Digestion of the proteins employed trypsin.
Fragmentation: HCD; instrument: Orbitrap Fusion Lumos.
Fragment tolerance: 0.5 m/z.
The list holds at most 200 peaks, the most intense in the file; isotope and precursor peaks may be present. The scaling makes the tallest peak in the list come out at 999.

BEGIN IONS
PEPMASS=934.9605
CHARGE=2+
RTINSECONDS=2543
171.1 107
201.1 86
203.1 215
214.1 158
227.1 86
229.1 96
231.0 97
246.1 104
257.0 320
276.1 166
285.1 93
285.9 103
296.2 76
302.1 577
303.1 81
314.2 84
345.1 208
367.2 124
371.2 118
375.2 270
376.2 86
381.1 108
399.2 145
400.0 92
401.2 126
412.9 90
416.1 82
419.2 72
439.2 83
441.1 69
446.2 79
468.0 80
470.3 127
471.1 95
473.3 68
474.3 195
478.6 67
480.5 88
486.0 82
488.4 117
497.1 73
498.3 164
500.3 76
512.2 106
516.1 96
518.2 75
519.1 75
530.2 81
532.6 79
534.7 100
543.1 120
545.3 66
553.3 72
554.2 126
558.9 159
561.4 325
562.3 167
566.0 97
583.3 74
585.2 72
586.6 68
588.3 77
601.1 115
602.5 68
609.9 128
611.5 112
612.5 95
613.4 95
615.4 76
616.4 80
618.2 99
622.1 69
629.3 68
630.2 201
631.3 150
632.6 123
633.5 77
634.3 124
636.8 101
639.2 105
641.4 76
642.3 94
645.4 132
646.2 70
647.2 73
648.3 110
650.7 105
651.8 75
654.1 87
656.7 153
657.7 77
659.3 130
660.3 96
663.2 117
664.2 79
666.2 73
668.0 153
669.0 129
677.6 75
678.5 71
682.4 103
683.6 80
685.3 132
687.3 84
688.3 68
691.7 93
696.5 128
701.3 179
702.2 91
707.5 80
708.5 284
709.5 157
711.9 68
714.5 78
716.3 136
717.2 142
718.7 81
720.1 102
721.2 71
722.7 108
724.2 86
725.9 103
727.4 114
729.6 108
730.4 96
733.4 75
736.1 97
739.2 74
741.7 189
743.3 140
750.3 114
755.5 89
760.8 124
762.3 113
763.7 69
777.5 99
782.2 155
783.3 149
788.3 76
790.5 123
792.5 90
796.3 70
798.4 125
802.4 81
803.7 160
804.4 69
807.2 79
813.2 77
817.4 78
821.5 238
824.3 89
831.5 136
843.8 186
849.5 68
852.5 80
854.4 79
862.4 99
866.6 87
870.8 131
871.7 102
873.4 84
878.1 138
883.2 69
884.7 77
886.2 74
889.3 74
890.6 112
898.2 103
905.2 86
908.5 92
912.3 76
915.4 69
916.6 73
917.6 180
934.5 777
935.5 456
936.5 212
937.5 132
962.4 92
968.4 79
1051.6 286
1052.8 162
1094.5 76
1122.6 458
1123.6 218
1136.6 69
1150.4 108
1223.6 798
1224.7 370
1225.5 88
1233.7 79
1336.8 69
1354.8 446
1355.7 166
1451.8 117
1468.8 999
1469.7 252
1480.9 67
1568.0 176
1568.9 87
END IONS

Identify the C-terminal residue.
K, lysine.

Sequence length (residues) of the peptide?
Peptide length = 17 residues.

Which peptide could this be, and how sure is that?
GLMVNMTADDLFSVVEK [very high, 99%]

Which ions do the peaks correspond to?
276.1 y2; 375.2 y3; 474.3 y4; 561.4 y5; 708.5 y6; 821.5 y7; 1051.6 y9; 1122.6 y10; 1223.6 y11; 1354.8 y12; 1468.8 y13; 1568.0 y14; 171.1 b2; 302.1 b3; 401.2 b4; 804.4 y7-NH3; 498.3 b5-NH3; 629.3 b6-NH3; 915.4 b9-H2O; 376.2 y3 M+1; 709.5 y6 M+1; 1123.6 y10 M+1; 1224.7 y11 M+1; 1355.7 y12 M+1; 1469.7 y13 M+1; 1568.9 y14 M+1

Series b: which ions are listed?
b2, b3 and b4.

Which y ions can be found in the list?
y2, y3, y4, y5, y6, y7, y9, y10, y11, y12, y13 and y14.

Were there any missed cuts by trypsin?
None present.